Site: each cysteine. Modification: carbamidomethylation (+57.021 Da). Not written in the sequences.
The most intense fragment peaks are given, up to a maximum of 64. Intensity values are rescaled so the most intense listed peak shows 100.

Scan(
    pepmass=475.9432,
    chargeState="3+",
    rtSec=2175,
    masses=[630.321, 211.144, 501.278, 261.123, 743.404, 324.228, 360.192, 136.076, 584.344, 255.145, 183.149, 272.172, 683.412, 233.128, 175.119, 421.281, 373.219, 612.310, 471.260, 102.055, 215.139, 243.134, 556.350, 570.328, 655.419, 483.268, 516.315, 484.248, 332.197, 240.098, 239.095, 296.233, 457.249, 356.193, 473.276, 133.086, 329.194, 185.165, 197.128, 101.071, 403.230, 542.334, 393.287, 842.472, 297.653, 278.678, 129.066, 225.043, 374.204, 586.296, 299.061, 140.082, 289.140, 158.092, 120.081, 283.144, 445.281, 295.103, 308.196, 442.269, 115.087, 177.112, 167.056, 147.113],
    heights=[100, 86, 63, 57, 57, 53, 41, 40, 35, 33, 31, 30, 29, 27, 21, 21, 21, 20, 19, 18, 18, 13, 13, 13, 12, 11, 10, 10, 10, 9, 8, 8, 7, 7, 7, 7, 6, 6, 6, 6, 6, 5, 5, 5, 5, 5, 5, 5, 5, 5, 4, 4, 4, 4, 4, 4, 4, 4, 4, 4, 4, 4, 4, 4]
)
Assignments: 175.119 y1, 272.172 y2, 373.219 y3, 501.278 y4, 630.321 y5, 743.404 y6, 842.472 y7, 211.144 b2, 324.228 b3, 421.281 b4, 584.344 b5, 683.412 b6, 158.092 y1-NH3, 255.145 y2-NH3, 356.193 y3-NH3, 483.268 y4-H2O, 484.248 y4-NH3, 612.310 y5-H2O, 183.149 a2, 296.233 a3, 393.287 a4, 556.350 a5, 655.419 a6, 215.139 int(IE-CO), 233.128 int(PY-CO), 243.134 int(IE), 261.123 int(PY), 360.192 int(PYV), 374.204 int(IPY), 473.276 int(IPYV), 101.071 imm(Q), 102.055 imm(E), 136.076 imm(Y)
Putative peptide: PLIPYVIEQTPR (confidence 99%)
Modifications: none; Elemental formula: C67H108N16O18; Bonds covered: 10 of 11; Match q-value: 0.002; Source protein: ATP-dependent Clp protease proteolytic subunit (clpP, B5Y8Q6); Position in protein: 3-14; Species: Coprothermobacter proteolyticus; Precursor neutral mass: 1424.808 Da

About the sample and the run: Sample details: organism: SEM1b microbial consortium (Ruminiclostridium thermocellum, Coprothermobacter proteolyticus, Methanothermobacter thermautotrophicus and others); material: cells from culture; medium: spruce cellulose medium; time: 13 h. The protein sample was treated with trypsin for digestion. Instrument: Q Exactive, HCD.